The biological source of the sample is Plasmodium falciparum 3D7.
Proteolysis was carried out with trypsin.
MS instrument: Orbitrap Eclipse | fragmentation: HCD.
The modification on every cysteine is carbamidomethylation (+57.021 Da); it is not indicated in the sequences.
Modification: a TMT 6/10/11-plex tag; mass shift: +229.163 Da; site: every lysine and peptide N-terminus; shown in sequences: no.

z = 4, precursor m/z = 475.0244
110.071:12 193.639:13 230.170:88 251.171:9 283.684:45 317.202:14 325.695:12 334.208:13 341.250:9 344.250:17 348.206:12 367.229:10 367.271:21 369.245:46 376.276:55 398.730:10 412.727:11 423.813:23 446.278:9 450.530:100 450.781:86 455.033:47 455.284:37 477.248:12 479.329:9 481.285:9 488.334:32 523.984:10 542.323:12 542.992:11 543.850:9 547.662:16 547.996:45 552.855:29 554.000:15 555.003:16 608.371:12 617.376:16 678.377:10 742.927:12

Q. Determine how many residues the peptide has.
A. The peptide is 9 residues long.

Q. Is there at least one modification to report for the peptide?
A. Yes; phosphorylation on T3.

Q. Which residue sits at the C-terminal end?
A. Lysine [K].

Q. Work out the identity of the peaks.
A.
376.276	y1+ +K
367.271	y2++ +K
423.813	y3++ +I
488.334	y4++ +E
552.855	y5++ +E
617.376	y6++ +E
193.639	b1++ +R
479.329	y4-H2O++
543.850	y5-H2O++
608.371	y6-H2O++
283.684	b3-H3PO4++
348.206	b4-H3PO4++
412.727	b5-H3PO4++
477.248	b6-H3PO4++
450.530	p-H3PO4++++
230.170	whole tag
450.781	p-H3PO4++++ isotope

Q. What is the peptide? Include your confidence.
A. RPT(ph)EEEIKK
Reliability: 0.99

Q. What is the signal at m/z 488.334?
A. It is y4++ at m/z 488.334: the last 4 residues (EIKK), charge 2+.